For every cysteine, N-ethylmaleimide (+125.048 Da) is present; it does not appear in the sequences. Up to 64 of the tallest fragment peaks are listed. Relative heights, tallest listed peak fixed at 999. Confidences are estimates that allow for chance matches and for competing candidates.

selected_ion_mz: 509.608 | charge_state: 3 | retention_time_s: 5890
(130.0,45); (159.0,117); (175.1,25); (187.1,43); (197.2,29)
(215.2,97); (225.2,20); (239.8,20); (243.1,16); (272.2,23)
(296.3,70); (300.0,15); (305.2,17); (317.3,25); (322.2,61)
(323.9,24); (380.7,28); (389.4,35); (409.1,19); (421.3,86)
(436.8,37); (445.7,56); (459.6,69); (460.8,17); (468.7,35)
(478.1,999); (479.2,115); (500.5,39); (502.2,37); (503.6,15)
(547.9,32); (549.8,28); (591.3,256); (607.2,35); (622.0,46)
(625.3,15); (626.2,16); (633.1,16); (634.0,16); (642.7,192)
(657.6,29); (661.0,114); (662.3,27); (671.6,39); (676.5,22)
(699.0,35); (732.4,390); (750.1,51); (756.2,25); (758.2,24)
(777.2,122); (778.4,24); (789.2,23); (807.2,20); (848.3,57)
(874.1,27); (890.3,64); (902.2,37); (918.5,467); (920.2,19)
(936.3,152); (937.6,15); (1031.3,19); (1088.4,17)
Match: ELADHLAWIGVFR
How sure: 99%
Elemental formula: C72H107N19O18; Calculated monoisotopic mass: 1525.8041 Da; Bonds covered: 10 of 12; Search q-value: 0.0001; Neutral mass: 1525.802 Da
Peaks accounted for:
159.0	Imm-W
175.1	y1
215.2	a2 or b4 2+
322.2	y2
389.4	y6 2+
421.3	y3
468.7	b8 2+
478.1	y4
479.2	y4 isotope
549.8	y9 2+
591.3	y5
607.2	y10 2+
642.7	y11 2+
732.4	b7-H2O
777.2	y6
778.4	y6 isotope
848.3	y7
918.5	b8-H2O
936.3	b8

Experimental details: The protein sample was treated with trypsin for digestion. Instrument = Orbitrap Fusion Lumos; fragmentation = HCD. Low-resolution MS/MS; allow 0.5 m/z on fragment masses.